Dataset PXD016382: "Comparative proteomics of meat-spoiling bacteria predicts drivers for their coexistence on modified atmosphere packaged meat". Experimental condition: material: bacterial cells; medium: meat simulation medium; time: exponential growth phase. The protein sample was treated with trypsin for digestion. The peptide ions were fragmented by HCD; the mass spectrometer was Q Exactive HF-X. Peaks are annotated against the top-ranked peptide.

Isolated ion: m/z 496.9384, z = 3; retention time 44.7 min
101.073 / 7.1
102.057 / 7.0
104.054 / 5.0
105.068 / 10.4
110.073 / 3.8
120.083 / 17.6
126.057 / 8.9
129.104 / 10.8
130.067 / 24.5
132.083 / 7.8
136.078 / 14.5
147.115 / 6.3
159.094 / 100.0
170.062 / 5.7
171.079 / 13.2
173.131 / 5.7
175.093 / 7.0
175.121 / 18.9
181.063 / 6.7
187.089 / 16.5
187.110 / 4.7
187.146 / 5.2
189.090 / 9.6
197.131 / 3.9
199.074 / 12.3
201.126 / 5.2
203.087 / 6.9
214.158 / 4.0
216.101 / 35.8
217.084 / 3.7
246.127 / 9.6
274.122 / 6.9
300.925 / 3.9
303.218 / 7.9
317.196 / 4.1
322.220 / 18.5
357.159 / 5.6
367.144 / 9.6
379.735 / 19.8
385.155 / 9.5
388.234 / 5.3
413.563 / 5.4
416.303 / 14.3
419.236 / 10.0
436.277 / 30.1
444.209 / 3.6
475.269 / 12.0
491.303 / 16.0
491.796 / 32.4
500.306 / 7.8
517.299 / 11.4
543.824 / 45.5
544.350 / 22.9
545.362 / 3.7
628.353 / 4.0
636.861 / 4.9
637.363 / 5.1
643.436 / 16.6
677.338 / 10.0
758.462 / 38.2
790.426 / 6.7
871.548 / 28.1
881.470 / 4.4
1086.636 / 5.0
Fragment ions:
  159.094 imm. W
  543.824 y9++
  758.462 y6
  216.101 internal SQ
  491.796 y8-NH3++
  436.277 y7++
  871.548 y7
  379.735 y6++
  175.121 y1
  322.220 y5++
  643.436 y5
  491.303 y8-H2O++
  416.303 y3
  199.074 b2-H2O
  189.090 a2
  246.127 internal SW-CO
  385.155 b3-H2O
  303.218 y2
  500.306 y8++
  101.073 imm. Q
  102.057 a1
  274.122 internal SW
  637.363 y10++ isotope
  1086.636 y9
  636.861 y10++
  628.353 y10-NH3++
  217.084 b2
Candidates:
#1 ESWSQIDVQLKR, probability 99%
Elemental formula: C65H105N19O21; Calculated mass: 1487.7732 Da; Precursor mass error: +13.5 ppm; Bond coverage: 9 of 11; Observed mass: 1487.793 Da; Order not fixed by the main ion series: E1-S2, V8-Q9